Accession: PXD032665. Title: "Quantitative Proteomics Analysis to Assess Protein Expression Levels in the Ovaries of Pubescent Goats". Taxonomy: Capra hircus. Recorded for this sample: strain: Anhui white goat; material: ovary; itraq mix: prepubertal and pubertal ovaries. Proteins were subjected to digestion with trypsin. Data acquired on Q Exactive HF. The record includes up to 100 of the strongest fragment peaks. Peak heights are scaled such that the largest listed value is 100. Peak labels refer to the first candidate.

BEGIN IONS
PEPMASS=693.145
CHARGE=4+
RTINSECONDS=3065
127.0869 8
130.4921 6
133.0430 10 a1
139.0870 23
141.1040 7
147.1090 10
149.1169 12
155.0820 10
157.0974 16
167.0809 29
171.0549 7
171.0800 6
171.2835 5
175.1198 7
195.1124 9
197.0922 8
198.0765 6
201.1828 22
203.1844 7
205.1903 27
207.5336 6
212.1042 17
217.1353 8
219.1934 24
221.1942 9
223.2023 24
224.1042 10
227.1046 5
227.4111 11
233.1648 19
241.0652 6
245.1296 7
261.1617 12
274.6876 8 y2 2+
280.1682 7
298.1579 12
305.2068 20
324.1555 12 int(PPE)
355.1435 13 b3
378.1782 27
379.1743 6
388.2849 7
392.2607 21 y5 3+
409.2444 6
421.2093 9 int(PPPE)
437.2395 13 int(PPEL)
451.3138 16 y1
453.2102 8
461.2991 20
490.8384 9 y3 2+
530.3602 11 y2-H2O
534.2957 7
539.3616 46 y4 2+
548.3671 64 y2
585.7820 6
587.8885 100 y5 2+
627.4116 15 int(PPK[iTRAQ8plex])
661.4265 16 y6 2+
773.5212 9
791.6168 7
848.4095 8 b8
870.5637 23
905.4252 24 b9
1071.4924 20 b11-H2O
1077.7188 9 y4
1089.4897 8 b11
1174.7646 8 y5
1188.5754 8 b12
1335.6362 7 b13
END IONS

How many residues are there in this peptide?
20 residues in total.

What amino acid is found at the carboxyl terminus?
Lysine, i.e. K.

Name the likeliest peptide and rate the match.
C[Carbamidomethyl]PPPELPGGPSVFIFPPK[iTRAQ8plex]PK[iTRAQ8plex] - 0.99